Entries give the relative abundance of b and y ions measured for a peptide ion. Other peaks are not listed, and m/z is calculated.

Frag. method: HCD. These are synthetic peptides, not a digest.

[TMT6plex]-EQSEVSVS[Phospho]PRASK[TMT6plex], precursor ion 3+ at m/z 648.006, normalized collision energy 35
m/z:359.213 intensity:13 ion:b1
m/z:376.276 intensity:6 ion:y1
m/z:394.253 intensity:100 ion:y5++
m/z:463.308 intensity:8 ion:y2
m/z:487.271 intensity:7 ion:b2
m/z:534.345 intensity:16 ion:y3
m/z:570.802 intensity:5 ion:y8++
m/z:574.303 intensity:4 ion:b3
m/z:703.346 intensity:16 ion:b4
m/z:802.414 intensity:9 ion:b5
m/z:889.446 intensity:7 ion:b6
m/z:988.515 intensity:1 ion:b7
m/z:1140.598 intensity:4 ion:y8

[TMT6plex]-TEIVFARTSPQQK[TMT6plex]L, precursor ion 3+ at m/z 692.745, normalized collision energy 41
m/z:132.102 intensity:7 ion:y1
m/z:331.218 intensity:38 ion:b1
m/z:421.768 intensity:9 ion:y5++
m/z:460.260 intensity:96 ion:b2
m/z:489.360 intensity:44 ion:y2
m/z:523.813 intensity:12 ion:b7++
m/z:573.345 intensity:88 ion:b3
m/z:574.337 intensity:24 ion:b8++
m/z:593.859 intensity:4 ion:y8++
m/z:617.418 intensity:32 ion:y3
m/z:617.853 intensity:9 ion:b9++
m/z:629.377 intensity:7 ion:y9++
m/z:672.413 intensity:100 ion:b4
m/z:702.912 intensity:9 ion:y10++
m/z:745.477 intensity:15 ion:y4
m/z:752.446 intensity:12 ion:y11++
m/z:794.438 intensity:12 ion:b12++
m/z:808.988 intensity:15 ion:y12++
m/z:819.481 intensity:28 ion:b5
m/z:842.530 intensity:49 ion:y5
m/z:873.509 intensity:13 ion:y13++
m/z:890.518 intensity:16 ion:b6
m/z:929.562 intensity:22 ion:y6
m/z:1030.609 intensity:16 ion:y7

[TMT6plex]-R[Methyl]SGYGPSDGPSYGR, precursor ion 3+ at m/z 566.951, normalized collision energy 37
m/z:175.119 intensity:77 ion:y1
m/z:200.647 intensity:2 ion:b1++
m/z:232.140 intensity:4 ion:y2
m/z:244.163 intensity:2 ion:b2++
m/z:272.674 intensity:3 ion:b3++
m/z:290.148 intensity:9 ion:y5++
m/z:318.659 intensity:2 ion:y6++
m/z:354.206 intensity:3 ion:b4++
m/z:382.716 intensity:10 ion:b5++
m/z:395.204 intensity:6 ion:y3
m/z:431.243 intensity:8 ion:b6++
m/z:468.215 intensity:7 ion:y9++
m/z:474.759 intensity:7 ion:b7++
m/z:482.236 intensity:11 ion:y4
m/z:496.725 intensity:1 ion:y10++
m/z:532.272 intensity:100 ion:b8++
m/z:544.340 intensity:1 ion:b3
m/z:560.783 intensity:18 ion:b9++
m/z:579.289 intensity:18 ion:y5
m/z:609.309 intensity:2 ion:b10++
m/z:636.310 intensity:66 ion:y6
m/z:652.825 intensity:12 ion:b11++
m/z:707.404 intensity:3 ion:b4
m/z:734.357 intensity:4 ion:b12++
m/z:751.337 intensity:15 ion:y7
m/z:762.868 intensity:100 ion:b13++
m/z:764.425 intensity:6 ion:b5
m/z:838.369 intensity:12 ion:y8
m/z:935.422 intensity:4 ion:y9
m/z:992.443 intensity:2 ion:y10
m/z:1063.537 intensity:3 ion:b8
m/z:1120.558 intensity:2 ion:b9

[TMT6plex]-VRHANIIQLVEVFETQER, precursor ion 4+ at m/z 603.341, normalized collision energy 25
m/z:175.119 intensity:4 ion:y1
m/z:304.162 intensity:4 ion:y2
m/z:345.220 intensity:1 ion:b7+++
m/z:387.907 intensity:13 ion:b8+++
m/z:405.193 intensity:9 ion:y6++
m/z:425.601 intensity:9 ion:b9+++
m/z:432.220 intensity:6 ion:y3
m/z:454.727 intensity:3 ion:y7++
m/z:458.624 intensity:8 ion:b10+++
m/z:460.785 intensity:2 ion:b6++
m/z:501.638 intensity:10 ion:b11+++
m/z:517.327 intensity:8 ion:b7++
m/z:533.268 intensity:25 ion:y4
m/z:534.661 intensity:3 ion:b12+++
m/z:581.356 intensity:49 ion:b8++
m/z:637.898 intensity:83 ion:b9++
m/z:662.310 intensity:34 ion:y5
m/z:687.433 intensity:39 ion:b10++
m/z:751.954 intensity:100 ion:b11++
m/z:801.488 intensity:30 ion:b12++
m/z:809.379 intensity:51 ion:y6
m/z:875.022 intensity:2 ion:b13++
m/z:908.447 intensity:16 ion:y7
m/z:1037.490 intensity:26 ion:y8
m/z:1136.558 intensity:2 ion:y9

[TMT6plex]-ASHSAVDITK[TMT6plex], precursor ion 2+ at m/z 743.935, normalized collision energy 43
m/z:301.207 intensity:87 ion:b1
m/z:342.187 intensity:6 ion:b5++
m/z:376.276 intensity:89 ion:y1
m/z:388.239 intensity:93 ion:b2
m/z:449.235 intensity:12 ion:b7++
m/z:477.323 intensity:78 ion:y2
m/z:525.298 intensity:63 ion:b3
m/z:550.319 intensity:6 ion:y8++
m/z:590.407 intensity:93 ion:y3
m/z:612.330 intensity:69 ion:b4
m/z:683.367 intensity:64 ion:b5
m/z:705.434 intensity:56 ion:y4
m/z:782.436 intensity:30 ion:b6
m/z:804.503 intensity:27 ion:y5
m/z:875.540 intensity:30 ion:y6
m/z:897.463 intensity:100 ion:b7
m/z:962.572 intensity:34 ion:y7
m/z:1010.547 intensity:16 ion:b8
m/z:1099.631 intensity:9 ion:y8
m/z:1111.594 intensity:6 ion:b9
m/z:1186.663 intensity:9 ion:y9

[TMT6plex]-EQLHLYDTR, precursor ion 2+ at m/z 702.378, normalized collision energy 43
m/z:175.119 intensity:20 ion:y1
m/z:276.167 intensity:100 ion:y2
m/z:359.213 intensity:18 ion:b1
m/z:369.211 intensity:11 ion:b4++
m/z:391.194 intensity:2 ion:y3
m/z:425.753 intensity:2 ion:b5++
m/z:487.271 intensity:34 ion:b2
m/z:564.798 intensity:2 ion:b7++
m/z:600.355 intensity:35 ion:b3
m/z:667.341 intensity:4 ion:y5
m/z:737.414 intensity:19 ion:b4
m/z:804.400 intensity:4 ion:y6
m/z:850.498 intensity:4 ion:b5
m/z:917.484 intensity:2 ion:y7
m/z:1045.542 intensity:3 ion:y8
m/z:1128.589 intensity:5 ion:b7

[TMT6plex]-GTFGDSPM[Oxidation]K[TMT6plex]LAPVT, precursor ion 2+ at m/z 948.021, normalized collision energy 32
m/z:287.192 intensity:5 ion:b1
m/z:316.187 intensity:12 ion:y3
m/z:387.224 intensity:3 ion:y4
m/z:388.239 intensity:7 ion:b2
m/z:535.308 intensity:7 ion:b3
m/z:592.329 intensity:2 ion:b4
m/z:698.371 intensity:15 ion:b9++
m/z:707.356 intensity:50 ion:b5
m/z:754.405 intensity:3 ion:y12++
m/z:754.913 intensity:38 ion:b10++
m/z:790.431 intensity:100 ion:b11++
m/z:794.388 intensity:7 ion:b6
m/z:838.958 intensity:5 ion:b12++
m/z:857.566 intensity:3 ion:y6
m/z:888.492 intensity:30 ion:b13++
m/z:1101.654 intensity:2 ion:y8
m/z:1188.686 intensity:8 ion:y9
m/z:1579.855 intensity:2 ion:b11

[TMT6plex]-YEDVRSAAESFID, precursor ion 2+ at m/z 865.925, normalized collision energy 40
m/z:247.129 intensity:9 ion:y2
m/z:393.234 intensity:16 ion:b1
m/z:490.256 intensity:3 ion:b6++
m/z:522.276 intensity:20 ion:b2
m/z:525.775 intensity:5 ion:b7++
m/z:561.293 intensity:7 ion:b8++
m/z:625.814 intensity:25 ion:b9++
m/z:637.303 intensity:100 ion:b3
m/z:669.330 intensity:24 ion:b10++
m/z:736.371 intensity:16 ion:b4
m/z:742.865 intensity:9 ion:b11++
m/z:892.473 intensity:2 ion:b5
m/z:979.505 intensity:5 ion:b6
m/z:995.479 intensity:2 ion:y9
m/z:1050.542 intensity:2 ion:b7
m/z:1094.548 intensity:41 ion:y10
m/z:1209.575 intensity:4 ion:y11
m/z:1250.621 intensity:4 ion:b9
m/z:1337.653 intensity:2 ion:b10
m/z:1338.617 intensity:5 ion:y12
m/z:1484.722 intensity:2 ion:b11

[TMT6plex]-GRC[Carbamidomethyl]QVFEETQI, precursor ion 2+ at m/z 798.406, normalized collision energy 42
m/z:132.102 intensity:23 ion:y1
m/z:260.160 intensity:10 ion:y2
m/z:287.192 intensity:40 ion:b1
m/z:415.729 intensity:51 ion:b5++
m/z:443.293 intensity:20 ion:b2
m/z:489.263 intensity:58 ion:b6++
m/z:553.784 intensity:100 ion:b7++
m/z:603.323 intensity:25 ion:b3
m/z:618.306 intensity:57 ion:b8++
m/z:619.293 intensity:8 ion:y5
m/z:668.829 intensity:13 ion:b9++
m/z:731.382 intensity:17 ion:b4
m/z:830.450 intensity:22 ion:b5
m/z:977.519 intensity:14 ion:b6
m/z:1106.561 intensity:27 ion:b7
m/z:1153.519 intensity:6 ion:y9
m/z:1235.604 intensity:19 ion:b8

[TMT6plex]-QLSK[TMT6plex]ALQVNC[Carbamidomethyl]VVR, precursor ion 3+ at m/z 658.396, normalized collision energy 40
m/z:175.119 intensity:100 ion:y1
m/z:274.187 intensity:11 ion:y2
m/z:358.229 intensity:60 ion:b1
m/z:373.256 intensity:7 ion:y3
m/z:458.305 intensity:29 ion:b4++
m/z:471.313 intensity:25 ion:b2
m/z:493.824 intensity:50 ion:b5++
m/z:529.792 intensity:5 ion:y9++
m/z:533.286 intensity:11 ion:y4
m/z:550.366 intensity:48 ion:b6++
m/z:558.345 intensity:12 ion:b3
m/z:614.395 intensity:89 ion:b7++
m/z:647.329 intensity:15 ion:y5
m/z:663.929 intensity:35 ion:b8++
m/z:708.421 intensity:9 ion:y10++
m/z:720.951 intensity:42 ion:b9++
m/z:746.398 intensity:19 ion:y6
m/z:751.937 intensity:18 ion:y11++
m/z:800.966 intensity:17 ion:b10++
m/z:808.479 intensity:36 ion:y12++
m/z:850.500 intensity:5 ion:b11++
m/z:874.456 intensity:42 ion:y7
m/z:900.034 intensity:18 ion:b12++
m/z:987.540 intensity:27 ion:y8
m/z:1058.578 intensity:32 ion:y9
m/z:1227.782 intensity:3 ion:b7

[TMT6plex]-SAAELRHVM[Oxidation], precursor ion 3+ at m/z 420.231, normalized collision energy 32
m/z:166.053 intensity:38 ion:y1
m/z:265.122 intensity:8 ion:y2
m/z:317.202 intensity:6 ion:b1
m/z:336.187 intensity:8 ion:y5++
m/z:388.239 intensity:24 ion:b2
m/z:402.181 intensity:3 ion:y3
m/z:429.256 intensity:94 ion:b6++
m/z:459.276 intensity:30 ion:b3
m/z:497.785 intensity:100 ion:b7++
m/z:547.319 intensity:21 ion:b8++
m/z:558.282 intensity:5 ion:y4
m/z:588.319 intensity:45 ion:b4
m/z:671.366 intensity:5 ion:y5
m/z:701.403 intensity:9 ion:b5
m/z:800.408 intensity:2 ion:y6
m/z:857.504 intensity:10 ion:b6
m/z:994.563 intensity:1 ion:b7

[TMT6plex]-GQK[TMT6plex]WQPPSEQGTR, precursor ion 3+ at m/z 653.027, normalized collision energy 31
m/z:175.119 intensity:10 ion:y1
m/z:436.217 intensity:10 ion:y8++
m/z:461.247 intensity:10 ion:y4
m/z:479.797 intensity:20 ion:b4++
m/z:543.827 intensity:100 ion:b5++
m/z:748.917 intensity:10 ion:b9++
m/z:774.374 intensity:10 ion:y7
m/z:871.427 intensity:60 ion:y8
m/z:1086.646 intensity:10 ion:b5

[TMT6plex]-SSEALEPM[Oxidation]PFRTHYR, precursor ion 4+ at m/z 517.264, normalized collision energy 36
m/z:175.119 intensity:32 ion:y1
m/z:317.202 intensity:5 ion:b1
m/z:338.182 intensity:2 ion:y2
m/z:366.699 intensity:1 ion:y5++
m/z:404.234 intensity:9 ion:b2
m/z:407.538 intensity:11 ion:y9+++
m/z:440.233 intensity:2 ion:y6++
m/z:475.241 intensity:3 ion:y3
m/z:488.247 intensity:4 ion:y11+++
m/z:488.759 intensity:41 ion:y7++
m/z:533.277 intensity:59 ion:b3
m/z:562.277 intensity:4 ion:y8++
m/z:604.314 intensity:100 ion:b4
m/z:610.803 intensity:53 ion:y9++
m/z:675.325 intensity:8 ion:y10++
m/z:717.398 intensity:36 ion:b5
m/z:731.867 intensity:4 ion:y11++
m/z:732.390 intensity:3 ion:y5
m/z:846.441 intensity:11 ion:b6
m/z:976.511 intensity:2 ion:y7